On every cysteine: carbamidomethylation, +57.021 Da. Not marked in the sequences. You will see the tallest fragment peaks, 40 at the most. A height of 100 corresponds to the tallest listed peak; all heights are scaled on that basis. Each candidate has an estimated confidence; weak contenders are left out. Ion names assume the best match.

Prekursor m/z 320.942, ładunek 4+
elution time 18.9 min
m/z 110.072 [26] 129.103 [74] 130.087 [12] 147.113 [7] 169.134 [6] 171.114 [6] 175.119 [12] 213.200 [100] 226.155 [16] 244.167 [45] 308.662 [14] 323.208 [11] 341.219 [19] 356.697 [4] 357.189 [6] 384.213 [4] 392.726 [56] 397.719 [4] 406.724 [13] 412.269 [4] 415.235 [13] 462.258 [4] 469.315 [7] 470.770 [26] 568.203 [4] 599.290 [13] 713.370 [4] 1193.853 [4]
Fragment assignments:
- 129.103: y1-H2O
- 130.087: y1-NH3
- 147.113: y1
- 171.114: y3++
- 226.155: y2-H2O
- 244.167: y2
- 308.662: b5++
- 323.208: y3-H2O
- 341.219: y3
- 357.189: b6++
- 397.719: b7-H2O++
- 406.724: b7++
- 462.258: b8-NH3++
- 469.315: y4
- 470.770: b8++
- 599.290: b5-NH3
- 713.370: b6
Interpretation: RESSRPVKPPK (99%)
PTMs: none
Explained intensity: 55%
Backbone bonds with an ion: 6 of 10
Protein: Bromodomain-containing protein 4 (BRD4, O60885)
Position in protein: 322-332
Stretches of unproven order: R1-R5

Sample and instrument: Sample details: material: SDS-PAGE gel band of immunoprecipitate; treatment: immunoprecipitation with monoclonal antibody; extract: antibody pull-down, in-gel digest. Digest: trypsin. Fragmentation = HCD.